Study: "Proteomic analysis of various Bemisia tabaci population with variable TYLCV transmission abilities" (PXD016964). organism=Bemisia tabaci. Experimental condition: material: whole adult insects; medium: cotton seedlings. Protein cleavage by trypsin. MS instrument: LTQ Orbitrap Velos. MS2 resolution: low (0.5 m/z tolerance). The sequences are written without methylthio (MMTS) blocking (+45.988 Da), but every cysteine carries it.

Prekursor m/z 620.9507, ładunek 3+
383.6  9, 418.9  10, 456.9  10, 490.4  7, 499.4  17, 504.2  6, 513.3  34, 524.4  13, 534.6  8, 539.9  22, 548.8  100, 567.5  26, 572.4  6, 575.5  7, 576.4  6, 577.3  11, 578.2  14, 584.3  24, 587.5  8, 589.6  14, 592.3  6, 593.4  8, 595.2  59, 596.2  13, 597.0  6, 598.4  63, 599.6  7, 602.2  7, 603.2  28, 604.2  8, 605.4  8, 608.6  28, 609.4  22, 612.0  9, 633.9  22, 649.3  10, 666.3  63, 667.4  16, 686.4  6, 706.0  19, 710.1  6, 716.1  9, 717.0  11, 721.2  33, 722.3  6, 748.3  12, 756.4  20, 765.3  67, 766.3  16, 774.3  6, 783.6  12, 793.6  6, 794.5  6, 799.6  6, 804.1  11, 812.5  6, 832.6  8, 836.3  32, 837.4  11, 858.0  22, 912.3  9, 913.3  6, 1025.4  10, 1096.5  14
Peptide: VTHAEMDQLAVACNGQK [99%]
Mods: only the fixed ones | Chemical formula: C75H125N23O26S3 | Order taken from the database: V1-Q8, C13-Q16
Annotated peaks: 418.9: y8++, 456.9: b8++, 504.2: b9-H2O++, 513.3: b9++, 548.8: b10++, 578.2: y5-NH3, 595.2: y5, 596.2: y5 13C, 598.4: b11++, 633.9: b12++, 666.3: y6, 667.4: y6 13C, 748.3: y7-NH3, 765.3: y7, 836.3: y8, 837.4: y8 13C, 858.0: b16++, 912.3: b8, 913.3: b8 13C, 1025.4: b9, 1096.5: b10